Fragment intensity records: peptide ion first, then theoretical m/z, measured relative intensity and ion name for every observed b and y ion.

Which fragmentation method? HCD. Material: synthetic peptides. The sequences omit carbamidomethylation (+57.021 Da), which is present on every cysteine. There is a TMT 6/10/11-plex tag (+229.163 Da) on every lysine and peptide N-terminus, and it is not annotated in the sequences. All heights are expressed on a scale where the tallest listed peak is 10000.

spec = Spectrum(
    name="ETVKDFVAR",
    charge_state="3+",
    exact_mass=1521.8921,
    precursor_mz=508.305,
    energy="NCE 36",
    peaks={175.1190: (5200, "y1"), 246.1561: (600, "y2"), 345.2245: (200, "y3"), 359.2128: (1200, "b1"), 458.7970: (800, "b4^2"), 460.2605: (1200, "b2"), 482.7925: (200, "y6^2"), 492.2929: (5400, "y4"), 516.3105: (10000, "b5^2"), 532.3267: (300, "y7^2"), 559.3289: (600, "b3"), 582.8505: (1200, "y8^2"), 589.8447: (4399, "b6^2"), 607.3198: (700, "y5"), 639.3789: (2400, "b7^2"), 674.8975: (2000, "b8^2"), 964.5778: (200, "y6")}
)

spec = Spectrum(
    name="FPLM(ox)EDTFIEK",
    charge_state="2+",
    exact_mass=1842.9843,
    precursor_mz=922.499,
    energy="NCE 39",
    peaks={376.2757: (5098, "y1"), 377.2386: (10000, "b1"), 474.2914: (800, "b2"), 505.3183: (3101, "y2"), 587.3754: (1100, "b3"), 618.4024: (1500, "y3"), 734.4108: (200, "b4"), 765.4708: (1200, "y4"), 866.5185: (1600, "y5"), 978.4804: (100, "b6"), 981.5454: (600, "y6"), 1110.5880: (500, "y7")}
)

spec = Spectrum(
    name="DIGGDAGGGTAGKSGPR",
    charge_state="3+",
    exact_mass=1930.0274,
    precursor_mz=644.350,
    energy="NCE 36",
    peaks={175.1190: (1899, "y1"), 272.1717: (600, "y2"), 329.1932: (400, "y3"), 345.1971: (3201, "b1"), 387.2452: (200, "y5^2"), 415.7559: (300, "y6^2"), 416.2252: (300, "y4"), 451.2745: (600, "y7^2"), 458.2812: (1200, "b2"), 501.7983: (400, "y8^2"), 515.3027: (500, "b3"), 530.3090: (400, "y9^2"), 558.8198: (600, "y10^2"), 572.3242: (500, "b4"), 587.3305: (1000, "y11^2"), 622.8491: (10000, "y12^2"), 680.3625: (400, "y13^2"), 687.3511: (6499, "b5"), 708.8733: (600, "y14^2"), 737.3840: (3301, "y15^2"), 758.4120: (1700, "b13^2"), 793.9260: (3601, "y16^2"), 801.9280: (900, "b14^2"), 815.4097: (800, "b7"), 830.4388: (1200, "b15^2"), 872.4312: (800, "b8"), 878.9651: (1600, "b16^2"), 901.5417: (500, "y7"), 929.4526: (800, "b9"), 1030.5002: (300, "b10"), 1059.6108: (200, "y9"), 1101.5374: (200, "b11"), 1116.6323: (200, "y10"), 1173.6538: (500, "y11"), 1244.6909: (300, "y12"), 1473.7607: (200, "y15")}
)

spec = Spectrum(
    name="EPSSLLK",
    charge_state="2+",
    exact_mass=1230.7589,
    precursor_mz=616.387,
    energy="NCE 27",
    peaks={359.2128: (10000, "b1"), 376.2757: (1500, "y1"), 437.2840: (900, "y6^2"), 456.2656: (200, "b2"), 489.3598: (700, "y2"), 543.2976: (400, "b3"), 602.4438: (300, "y3"), 630.3297: (300, "b4"), 689.4759: (400, "y4"), 743.4137: (400, "b5"), 776.5079: (300, "y5"), 856.4977: (700, "b6"), 873.5607: (6602, "y6")}
)

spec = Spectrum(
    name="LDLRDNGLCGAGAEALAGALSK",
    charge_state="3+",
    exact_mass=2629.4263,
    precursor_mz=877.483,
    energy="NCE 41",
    peaks={343.2543: (1500, "b1"), 364.2368: (300, "b4^2"), 376.2757: (6299, "y1"), 421.7503: (1300, "b5^2"), 458.2812: (7598, "b2"), 463.3078: (10000, "y2"), 478.7718: (500, "b6^2"), 507.2825: (600, "b7^2"), 563.8245: (600, "b8^2"), 571.3653: (700, "b3"), 576.3918: (4399, "y3"), 643.8398: (1100, "b9^2"), 647.4290: (1899, "y4"), 672.3506: (2000, "b10^2"), 704.4504: (6802, "y5"), 707.8691: (1899, "b11^2"), 727.4664: (200, "b4"), 736.3799: (4900, "b12^2"), 771.8984: (3601, "b13^2"), 775.4875: (5200, "y6"), 836.4197: (7500, "b14^2"), 842.4933: (900, "b5"), 871.9383: (3401, "b15^2"), 888.5716: (1600, "y7"), 928.4803: (900, "b16^2"), 956.5363: (200, "b6"), 959.6087: (1100, "y8"), 963.9989: (400, "b17^2"), 992.5096: (400, "b18^2"), 1013.5577: (300, "b7"), 1087.0835: (400, "y20^2"), 1088.6512: (400, "y9"), 1126.6418: (300, "b8"), 1343.6938: (200, "b10"), 1471.7524: (200, "b12"), 1671.8322: (200, "b14")}
)

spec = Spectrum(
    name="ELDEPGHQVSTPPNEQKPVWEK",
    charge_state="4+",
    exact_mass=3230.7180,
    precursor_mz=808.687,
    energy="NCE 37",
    peaks={359.2128: (2122, "b1"), 376.2757: (3030, "y1"), 472.2969: (606, "b2"), 504.2534: (3635, "b7^2"), 505.3183: (606, "y2"), 568.2827: (5757, "b8^2"), 587.3238: (4546, "b3"), 604.0136: (1515, "y11^3"), 617.8169: (1212, "b9^2"), 622.8920: (303, "y6^2"), 661.3329: (303, "b10^2"), 686.9213: (606, "y7^2"), 691.3976: (1515, "y3"), 716.3664: (4849, "b4"), 751.4426: (606, "y8^2"), 788.1022: (303, "y16^3"), 813.4192: (606, "b5"), 839.4603: (303, "y18^3"), 856.9904: (2424, "y10^2"), 870.4406: (5757, "b6"), 887.5188: (3635, "y5"), 905.5168: (10000, "y11^2"), 956.0406: (1212, "y12^2"), 999.5566: (1818, "y13^2"), 1007.4995: (1515, "b7"), 1049.0908: (1212, "y14^2"), 1113.1201: (303, "y15^2"), 1135.5581: (606, "b8"), 1712.9736: (303, "y10")}
)

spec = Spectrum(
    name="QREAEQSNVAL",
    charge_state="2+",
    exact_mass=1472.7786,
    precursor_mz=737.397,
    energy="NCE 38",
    peaks={132.1019: (400, "y1"), 203.1390: (500, "y2"), 358.2288: (100, "b1"), 422.2297: (700, "b5^2"), 486.2590: (800, "b6^2"), 514.3299: (100, "b2"), 529.7750: (1700, "b7^2"), 586.7965: (10000, "b8^2"), 636.3307: (1899, "b9^2"), 643.3725: (100, "b3"), 671.8492: (900, "b10^2"), 843.4522: (400, "b5"), 971.5108: (200, "b6"), 1058.5428: (200, "b7"), 1172.5857: (1100, "b8")}
)

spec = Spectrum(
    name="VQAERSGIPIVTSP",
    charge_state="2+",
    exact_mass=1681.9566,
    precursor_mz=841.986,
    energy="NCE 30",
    peaks={116.0706: (1500, "y1"), 203.1026: (1700, "y2"), 304.1503: (400, "y3"), 329.2386: (1100, "b1"), 403.2187: (100, "y4"), 457.2972: (500, "b2"), 528.3343: (200, "b3"), 535.8114: (900, "b8^2"), 584.3378: (900, "b9^2"), 613.3555: (900, "y6"), 640.8798: (3601, "b10^2"), 657.3769: (300, "b4"), 690.4141: (6001, "b11^2"), 740.9379: (6802, "b12^2"), 784.4539: (10000, "b13^2"), 813.4780: (200, "b5"), 957.5315: (100, "b7"), 1026.5942: (200, "y10"), 1070.6156: (1801, "b8"), 1226.6740: (200, "y12"), 1280.7524: (700, "b10"), 1354.7325: (500, "y13"), 1379.8208: (800, "b11"), 1480.8685: (400, "b12"), 1567.9005: (100, "b13")}
)

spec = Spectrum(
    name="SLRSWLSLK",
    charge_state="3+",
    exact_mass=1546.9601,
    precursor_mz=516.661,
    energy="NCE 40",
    peaks={293.6974: (3928, "b3^2"), 317.2022: (1071, "b1"), 337.2133: (1428, "b4^2"), 376.2757: (7500, "y1"), 430.2530: (714, "b5^2"), 430.2863: (714, "b2"), 486.7950: (1071, "b6^2"), 489.3598: (4285, "y2"), 530.3110: (1786, "b7^2"), 576.3918: (10000, "y3"), 586.3874: (357, "b3"), 586.8531: (714, "b8^2"), 616.3898: (357, "y8^2"), 689.4759: (2500, "y4"), 962.5872: (714, "y6")}
)

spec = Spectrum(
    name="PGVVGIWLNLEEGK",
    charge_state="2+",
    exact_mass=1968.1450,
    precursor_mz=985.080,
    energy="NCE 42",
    peaks={376.2757: (6001, "y1"), 384.2444: (7900, "b2"), 433.2972: (6299, "y2"), 483.3128: (10000, "b3"), 562.3398: (3999, "y3"), 582.3813: (4299, "b4"), 639.4027: (9600, "b5"), 691.3824: (2100, "y4"), 752.4868: (4800, "b6"), 804.4664: (1500, "y5"), 918.5094: (1700, "y6"), 938.5661: (2200, "b7"), 1031.5934: (1000, "y7"), 1165.6931: (1000, "b9"), 1217.6727: (1000, "y8"), 1387.7783: (900, "y10")}
)

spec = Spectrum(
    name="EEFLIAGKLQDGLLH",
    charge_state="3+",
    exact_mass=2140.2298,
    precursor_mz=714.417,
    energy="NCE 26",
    peaks={156.0768: (8501, "y1"), 269.1608: (2200, "y2"), 439.2664: (1801, "y4"), 554.2933: (300, "y5"), 605.3613: (400, "y9^2"), 635.3238: (300, "b3"), 640.8798: (300, "y10^2"), 673.9078: (1000, "b8^2"), 682.3519: (200, "y6"), 730.4499: (900, "b9^2"), 748.4079: (700, "b4"), 794.4792: (1000, "b10^2"), 851.9926: (4399, "b11^2"), 861.4919: (600, "b5"), 880.5034: (2100, "b12^2"), 932.5291: (200, "b6"), 937.0454: (6201, "b13^2"), 993.5874: (10000, "b14^2")}
)